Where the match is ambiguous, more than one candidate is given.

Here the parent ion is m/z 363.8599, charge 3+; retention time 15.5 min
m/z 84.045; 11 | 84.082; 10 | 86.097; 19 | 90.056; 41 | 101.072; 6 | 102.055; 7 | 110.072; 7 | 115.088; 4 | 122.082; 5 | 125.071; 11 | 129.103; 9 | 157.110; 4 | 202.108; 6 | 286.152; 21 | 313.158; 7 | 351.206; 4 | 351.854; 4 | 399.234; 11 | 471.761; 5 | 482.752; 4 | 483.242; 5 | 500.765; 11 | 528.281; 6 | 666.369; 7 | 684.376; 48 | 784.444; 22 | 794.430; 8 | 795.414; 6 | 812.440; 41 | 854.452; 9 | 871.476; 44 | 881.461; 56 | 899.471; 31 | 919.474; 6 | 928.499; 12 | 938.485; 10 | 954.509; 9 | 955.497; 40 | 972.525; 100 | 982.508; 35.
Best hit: RELERQSTA
Match confidence: high
Modifications: none | Elemental formula: C43H76N16O17 | Calculated monoisotopic mass: 1088.5574 Da | Precursor error: +0.4 ppm | Share of listed intensity explained: 61% | Protein's organism: Homo sapiens | Measured neutral mass: 1088.558 Da
Fragment ions: {"y1": 90.056, "b2": 286.152, "b3": 399.234, "b4": 528.281, "b5": 684.376, "b6": 812.440, "b7": 899.471, "b8++": 500.765, "b5-H2O": 666.369, "b6-H2O": 794.430, "b6-NH3": 795.414, "b7-H2O": 881.461, "b8-H2O": 982.508, "a6": 784.444, "a7": 871.476, "Imm-E-H2O": 84.045, "Imm-L/I": 86.097, "Imm-Q": 101.072, "Imm-E": 102.055}

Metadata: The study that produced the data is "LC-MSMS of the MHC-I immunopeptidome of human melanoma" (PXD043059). The specimen is from Homo sapiens. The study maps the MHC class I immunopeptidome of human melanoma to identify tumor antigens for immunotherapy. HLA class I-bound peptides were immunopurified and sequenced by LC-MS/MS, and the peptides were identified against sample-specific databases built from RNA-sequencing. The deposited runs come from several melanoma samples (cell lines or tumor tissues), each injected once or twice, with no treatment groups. Sample details: extract: MHC class I immunoprecipitated peptides. No protease step here; the peptides were measured undigested. Measured on orbitrap.